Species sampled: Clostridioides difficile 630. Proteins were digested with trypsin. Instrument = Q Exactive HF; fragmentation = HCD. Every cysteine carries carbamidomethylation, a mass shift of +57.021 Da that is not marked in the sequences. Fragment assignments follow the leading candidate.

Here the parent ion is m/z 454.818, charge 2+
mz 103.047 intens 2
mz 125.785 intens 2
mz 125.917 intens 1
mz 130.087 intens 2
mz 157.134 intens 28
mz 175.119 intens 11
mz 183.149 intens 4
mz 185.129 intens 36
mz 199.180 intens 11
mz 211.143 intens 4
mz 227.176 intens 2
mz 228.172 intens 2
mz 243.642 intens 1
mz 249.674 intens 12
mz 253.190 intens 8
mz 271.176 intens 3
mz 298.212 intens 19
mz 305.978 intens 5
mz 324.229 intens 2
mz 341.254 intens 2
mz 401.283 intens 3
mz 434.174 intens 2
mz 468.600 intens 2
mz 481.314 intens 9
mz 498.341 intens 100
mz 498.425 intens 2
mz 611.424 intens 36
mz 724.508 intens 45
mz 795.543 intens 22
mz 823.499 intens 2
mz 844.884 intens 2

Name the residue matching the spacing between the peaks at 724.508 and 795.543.
With a residue mass of 71.037, alanine (A) matches the gap of 71.035.

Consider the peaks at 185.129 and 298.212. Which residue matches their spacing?
Observed 113.083, residue mass 113.084, matched to leucine or isoleucine (L/I).

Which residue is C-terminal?
Arginine, symbol R.

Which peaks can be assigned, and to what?
175.119  y1 +R
401.283  y3 +IL
498.341  y4 +P
249.674  y4 2+
611.424  y5 +I
724.508  y6 +I
795.543  y7 +A
185.129  b2 +LA
298.212  b3 +I
271.176  y2-NH3
481.314  y4-NH3
157.134  a2
183.149  IP-CO internal
199.180  II-CO internal
211.143  IP internal
227.176  II internal
324.229  IIP internal

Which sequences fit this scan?
LAIIPILR, very high

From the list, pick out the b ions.
b2 and b3.

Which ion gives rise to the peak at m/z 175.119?
mz=175.119; ion=y1; description=the last residue (R), charge 1+

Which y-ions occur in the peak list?
y1, y3, y4, y5, y6 and y7.

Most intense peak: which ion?
m/z 498.341 corresponds to y4, i.e. the last 4 residues (PILR), charge 1+.